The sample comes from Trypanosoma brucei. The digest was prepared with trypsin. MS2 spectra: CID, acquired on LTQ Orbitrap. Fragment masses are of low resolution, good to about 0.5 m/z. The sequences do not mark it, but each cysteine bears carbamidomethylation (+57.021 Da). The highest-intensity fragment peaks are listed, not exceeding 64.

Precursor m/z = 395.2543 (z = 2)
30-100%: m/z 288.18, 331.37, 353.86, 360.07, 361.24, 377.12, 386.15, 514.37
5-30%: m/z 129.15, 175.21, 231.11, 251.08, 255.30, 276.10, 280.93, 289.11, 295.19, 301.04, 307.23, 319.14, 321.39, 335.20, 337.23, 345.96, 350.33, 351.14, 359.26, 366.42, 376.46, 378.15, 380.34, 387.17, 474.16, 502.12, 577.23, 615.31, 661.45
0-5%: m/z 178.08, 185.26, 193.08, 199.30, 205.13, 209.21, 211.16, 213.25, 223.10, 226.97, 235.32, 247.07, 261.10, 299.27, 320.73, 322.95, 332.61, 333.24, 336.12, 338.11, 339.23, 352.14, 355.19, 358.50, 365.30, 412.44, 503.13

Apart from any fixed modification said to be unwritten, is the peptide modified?
None.

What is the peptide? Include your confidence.
GAFILLR
Certainty: 0.90

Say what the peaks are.
331.37 is y5 2+ | 514.37 is y4 | 386.15 is precursor-H2O 2+ | 288.18 is y2 | 661.45 is y5 | 276.10 is b3 | 615.31 is b6 | 175.21 is y1 | 129.15 is b2